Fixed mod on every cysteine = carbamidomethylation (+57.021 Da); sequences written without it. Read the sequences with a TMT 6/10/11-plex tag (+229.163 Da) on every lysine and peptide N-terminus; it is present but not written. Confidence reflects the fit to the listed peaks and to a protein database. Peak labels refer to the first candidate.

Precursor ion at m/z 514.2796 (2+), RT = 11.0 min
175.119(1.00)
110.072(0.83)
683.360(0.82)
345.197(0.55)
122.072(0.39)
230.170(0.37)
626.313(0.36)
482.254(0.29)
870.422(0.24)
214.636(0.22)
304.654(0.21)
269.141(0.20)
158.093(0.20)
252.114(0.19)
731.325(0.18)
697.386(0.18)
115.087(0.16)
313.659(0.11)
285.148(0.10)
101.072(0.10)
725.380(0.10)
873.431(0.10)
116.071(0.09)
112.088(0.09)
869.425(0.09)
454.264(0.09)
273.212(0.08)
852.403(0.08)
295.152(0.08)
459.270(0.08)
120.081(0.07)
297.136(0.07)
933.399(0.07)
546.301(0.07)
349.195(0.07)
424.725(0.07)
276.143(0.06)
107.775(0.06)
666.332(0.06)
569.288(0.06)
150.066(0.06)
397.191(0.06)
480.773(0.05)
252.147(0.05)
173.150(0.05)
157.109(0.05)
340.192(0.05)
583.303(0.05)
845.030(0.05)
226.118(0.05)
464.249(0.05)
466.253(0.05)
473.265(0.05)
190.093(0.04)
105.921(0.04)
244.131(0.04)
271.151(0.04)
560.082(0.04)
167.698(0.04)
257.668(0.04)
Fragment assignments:
- 175.119: y1 +R
- 459.270: y4 +GVQ
- 546.301: y5 +S
- 683.360: y6 +H
- 345.197: b1 +D
- 482.254: b2 +H
- 569.288: b3 +S
- 626.313: b4 +G
- 313.659: b4^2+
- 725.380: b5 +V
- 157.109: y1-H2O
- 158.093: y1-NH3
- 666.332: y6-NH3
- 464.249: b2-H2O
- 304.654: b4-H2O^2+
- 454.264: a2
- 697.386: a5
- 226.118: SGV-H2O internal
- 244.131: SGV internal
- 101.072: imm(Q)
- 110.072: imm(H)
- 112.088: imm(R-NH3)
- 230.170: tag ion
Best hit: DHSGVQR
Posterior probability: 99%
Not ruled out: none found
Calculated monoisotopic mass: 1026.5409 Da | Precursor error: +3.6 ppm | Share of listed intensity explained: 62% | Species: Mus musculus

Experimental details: The origin of the sample is Mus musculus. Conditions of this sample: material: skeletal muscle. Enzymatic digestion was performed using trypsin. Instrument = Q Exactive HF.